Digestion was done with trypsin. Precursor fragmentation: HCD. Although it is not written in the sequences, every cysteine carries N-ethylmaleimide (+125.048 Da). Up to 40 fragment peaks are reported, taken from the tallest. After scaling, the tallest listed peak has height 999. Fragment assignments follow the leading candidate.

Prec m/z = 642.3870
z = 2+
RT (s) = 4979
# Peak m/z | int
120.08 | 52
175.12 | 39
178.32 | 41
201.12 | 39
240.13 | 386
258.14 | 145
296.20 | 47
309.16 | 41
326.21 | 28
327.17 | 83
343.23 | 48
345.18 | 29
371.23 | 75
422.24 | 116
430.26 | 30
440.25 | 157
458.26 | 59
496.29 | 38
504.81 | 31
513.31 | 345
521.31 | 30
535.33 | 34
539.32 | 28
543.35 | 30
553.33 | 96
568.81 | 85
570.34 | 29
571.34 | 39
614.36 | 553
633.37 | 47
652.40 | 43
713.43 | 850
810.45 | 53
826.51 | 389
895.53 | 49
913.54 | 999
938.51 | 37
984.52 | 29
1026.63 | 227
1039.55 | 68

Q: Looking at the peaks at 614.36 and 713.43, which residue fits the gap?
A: The step is 99.07; valine (V) has residue mass 99.07 and matches it.

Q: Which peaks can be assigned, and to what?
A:
175.12: y1
201.12: internal SI
240.13: b3-H2O
258.14: b3
309.16: internal TPQ-H2O
327.17: internal TPQ
343.23: a4
371.23: b4
430.26: a5
440.25: b5-H2O
458.26: b5
504.81: y9-H2O++
513.31: y4
543.35: a6
553.33: b6-H2O
571.34: b6
614.36: y5
633.37: prec-H2O++
652.40: b7-H2O
713.43: y6
826.51: y7
895.53: y8-H2O
913.54: y8
1026.63: y9

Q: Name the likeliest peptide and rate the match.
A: GSILSLVTPQLR
Assignment confidence: confident, 99%
Other candidates: none close

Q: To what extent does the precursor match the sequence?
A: From the calculated m/z, 642.3877, an error of -1.1 ppm follows.

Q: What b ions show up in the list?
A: b3, b4, b5 and b6.

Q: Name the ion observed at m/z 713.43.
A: Ion y6 is the peak at m/z 713.43: the last 6 residues (VTPQLR), charge 1+.